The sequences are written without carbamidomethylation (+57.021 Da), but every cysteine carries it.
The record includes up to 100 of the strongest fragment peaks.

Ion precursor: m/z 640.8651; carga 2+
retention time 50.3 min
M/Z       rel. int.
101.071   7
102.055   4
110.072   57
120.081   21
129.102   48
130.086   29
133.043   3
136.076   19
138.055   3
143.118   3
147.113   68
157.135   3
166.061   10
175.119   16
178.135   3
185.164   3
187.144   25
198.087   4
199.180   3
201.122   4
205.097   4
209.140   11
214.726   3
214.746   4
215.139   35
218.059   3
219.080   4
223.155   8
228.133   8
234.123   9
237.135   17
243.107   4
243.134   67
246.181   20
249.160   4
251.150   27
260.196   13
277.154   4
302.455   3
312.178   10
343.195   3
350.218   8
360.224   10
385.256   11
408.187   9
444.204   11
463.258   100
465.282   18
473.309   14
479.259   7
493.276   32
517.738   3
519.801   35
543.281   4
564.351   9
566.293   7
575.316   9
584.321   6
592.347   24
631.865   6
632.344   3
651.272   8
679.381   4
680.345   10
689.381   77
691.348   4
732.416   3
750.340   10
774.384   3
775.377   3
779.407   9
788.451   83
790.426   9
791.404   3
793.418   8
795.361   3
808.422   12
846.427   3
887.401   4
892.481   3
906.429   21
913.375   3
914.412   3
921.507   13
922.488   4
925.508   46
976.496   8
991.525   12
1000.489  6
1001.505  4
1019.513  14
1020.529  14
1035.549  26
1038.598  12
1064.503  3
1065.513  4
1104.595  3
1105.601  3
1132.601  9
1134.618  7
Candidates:
* LEIHVSELNVK | 0.99
Modified residues: none; Intensity explained: 69%; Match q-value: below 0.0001; Observed mass: 1279.716 Da
What each peak is: {"imm(E)": 102.055, "imm(H)": 110.072, "y1-H2O+": 129.102, "y1-NH3+": 130.086, "y1+": 147.113, "int(HV-CO)": 209.140, "a2+": 215.139, "int(IH-CO)": 223.155, "int(LN)": 228.133, "int(HV)": 237.135, "b2+": 243.134, "y2+": 246.181, "int(IH)": 251.150, "y3-NH3+": 343.195, "int(IHV)": 350.218, "y3+": 360.224, "y8++": 463.258, "a4+": 465.282, "y4+": 473.309, "int(EIHV)": 479.259, "b4+": 493.276, "y9++": 519.801, "a5+": 564.351, "y10-H2O++": 575.316, "y10++": 584.321, "b5+": 592.347, "prec-H2O++": 631.865, "prec-NH3++": 632.344, "b6+": 679.381, "y6+": 689.381, "y7+": 788.451, "b7+": 808.422, "b8+": 921.507, "y8+": 925.508, "b9+": 1035.549, "y9+": 1038.598, "b10+": 1134.618}

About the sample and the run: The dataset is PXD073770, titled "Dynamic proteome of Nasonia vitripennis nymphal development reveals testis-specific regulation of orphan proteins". Species of origin: Nasonia vitripennis. Protease used: trypsin. Spectra from Q Exactive HF.